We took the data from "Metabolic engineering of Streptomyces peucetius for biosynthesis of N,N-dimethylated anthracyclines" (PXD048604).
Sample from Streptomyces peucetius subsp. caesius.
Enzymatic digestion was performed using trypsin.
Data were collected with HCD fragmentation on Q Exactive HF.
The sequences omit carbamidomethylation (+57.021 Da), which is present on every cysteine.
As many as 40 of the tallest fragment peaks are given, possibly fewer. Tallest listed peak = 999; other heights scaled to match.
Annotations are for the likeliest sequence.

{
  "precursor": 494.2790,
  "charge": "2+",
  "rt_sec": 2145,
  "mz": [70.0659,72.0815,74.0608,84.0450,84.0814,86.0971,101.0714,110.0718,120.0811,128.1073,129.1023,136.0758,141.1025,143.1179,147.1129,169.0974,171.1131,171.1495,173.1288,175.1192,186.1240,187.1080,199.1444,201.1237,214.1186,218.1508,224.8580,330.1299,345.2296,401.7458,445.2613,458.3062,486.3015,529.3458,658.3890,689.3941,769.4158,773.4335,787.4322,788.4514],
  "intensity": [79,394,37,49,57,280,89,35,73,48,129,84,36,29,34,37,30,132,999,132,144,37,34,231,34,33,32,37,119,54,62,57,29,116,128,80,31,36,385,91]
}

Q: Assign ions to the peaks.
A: 175.12 [y1 +R]; 458.31 [y4 +IGL]; 529.35 [y5 +A]; 658.39 [y6 +E]; 787.43 [y7 +E]; 201.12 [b2 +TV]; 769.42 [y7-H2O]; 74.06 [a1]; 173.13 [a2]; 143.12 [internal IG-CO]; 171.11 [internal IG]; 330.13 [internal EEA]; 72.08 [V immonium]; 84.05 [E-H2O immonium]; 86.10 [L/I immonium]

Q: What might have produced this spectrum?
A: TVEEAIGLR - firm, 99%

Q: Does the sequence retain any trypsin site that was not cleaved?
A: No site was missed.